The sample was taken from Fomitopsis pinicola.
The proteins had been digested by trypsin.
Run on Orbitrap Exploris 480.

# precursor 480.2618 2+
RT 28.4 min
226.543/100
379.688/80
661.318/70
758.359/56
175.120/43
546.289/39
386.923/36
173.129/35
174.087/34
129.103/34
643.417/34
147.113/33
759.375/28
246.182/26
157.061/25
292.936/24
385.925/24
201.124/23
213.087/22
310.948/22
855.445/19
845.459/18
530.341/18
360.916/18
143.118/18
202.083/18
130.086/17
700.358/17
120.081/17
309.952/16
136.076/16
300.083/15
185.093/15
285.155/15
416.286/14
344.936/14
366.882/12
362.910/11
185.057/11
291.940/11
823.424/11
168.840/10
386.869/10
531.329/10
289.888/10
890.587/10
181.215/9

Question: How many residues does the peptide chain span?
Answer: The peptide has 9 residues.

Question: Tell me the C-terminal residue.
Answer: Residue: lysine (K).

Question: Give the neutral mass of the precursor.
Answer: It is 958.509 Da, since (m/z − 1.00728) × 2 gives that value.

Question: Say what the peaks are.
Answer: 147.11 y1 +K, 246.18 y2 +V, 416.29 y4 +GI, 643.42 y6 +LN, 202.08 b2 +NS, 129.10 y1-H2O, 130.09 y1-NH3, 185.06 b2-NH3, 300.08 b3-NH3, 174.09 a2

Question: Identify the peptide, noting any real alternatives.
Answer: NSDLNGIVK (0.99)